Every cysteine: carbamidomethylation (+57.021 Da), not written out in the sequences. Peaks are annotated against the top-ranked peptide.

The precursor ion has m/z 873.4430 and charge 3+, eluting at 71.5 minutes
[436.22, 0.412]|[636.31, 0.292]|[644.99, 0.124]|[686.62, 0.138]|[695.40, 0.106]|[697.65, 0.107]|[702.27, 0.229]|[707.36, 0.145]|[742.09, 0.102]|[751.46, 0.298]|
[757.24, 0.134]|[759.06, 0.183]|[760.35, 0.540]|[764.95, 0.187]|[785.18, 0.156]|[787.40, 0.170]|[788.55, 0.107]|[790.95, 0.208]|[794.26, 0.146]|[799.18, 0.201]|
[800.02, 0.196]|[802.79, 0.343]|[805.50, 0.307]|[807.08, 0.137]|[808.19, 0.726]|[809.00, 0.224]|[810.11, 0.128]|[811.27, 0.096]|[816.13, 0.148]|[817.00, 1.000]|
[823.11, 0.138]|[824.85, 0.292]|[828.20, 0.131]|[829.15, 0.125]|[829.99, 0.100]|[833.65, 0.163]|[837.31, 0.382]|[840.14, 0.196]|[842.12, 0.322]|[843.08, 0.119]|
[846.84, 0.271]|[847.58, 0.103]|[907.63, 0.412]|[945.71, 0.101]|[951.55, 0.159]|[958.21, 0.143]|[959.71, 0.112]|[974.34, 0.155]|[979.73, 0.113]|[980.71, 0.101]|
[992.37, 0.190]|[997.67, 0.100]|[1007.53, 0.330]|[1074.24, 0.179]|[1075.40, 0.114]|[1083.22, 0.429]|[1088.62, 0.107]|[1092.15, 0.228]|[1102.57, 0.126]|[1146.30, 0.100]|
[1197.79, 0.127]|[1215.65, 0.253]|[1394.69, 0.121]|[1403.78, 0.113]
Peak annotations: b21-H2O++ at 1083.22, y3+ at 436.22, y17++ at 907.63, y15++ at 802.79, y9+ at 1007.53, b7+ at 805.50, y5+ at 636.31, b11+ at 1215.65, y13++ at 702.27, b21++ at 1092.15, b19++ at 992.37, y14++ at 759.06, b7-H2O+ at 787.40, y6+ at 707.36, y18++ at 958.21, b10+ at 1102.57, y13+ at 1403.78, b7-H2O+ isotope at 788.55, y21++ at 1146.30
Plausible peptides:
  DVLM[+15.9949]TQTPLSLPVSLGDQASISCR[+14.0157] (confidence 40%)

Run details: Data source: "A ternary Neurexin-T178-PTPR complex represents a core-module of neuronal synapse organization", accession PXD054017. Organisms in this study: Mus musculus and Rattus norvegicus. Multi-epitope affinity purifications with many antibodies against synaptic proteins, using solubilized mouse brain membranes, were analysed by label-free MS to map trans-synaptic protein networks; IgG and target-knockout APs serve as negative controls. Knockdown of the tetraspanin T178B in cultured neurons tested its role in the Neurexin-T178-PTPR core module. The sample: material: brain membrane fraction; genotype: HA-CBLN1 knock-in; treatment: affinity purification with anti-HA-CBLN1; method: Orbitrap Elite, CID top10. The sample was digested using trypsin. MS2 resolution: low (0.5 m/z tolerance).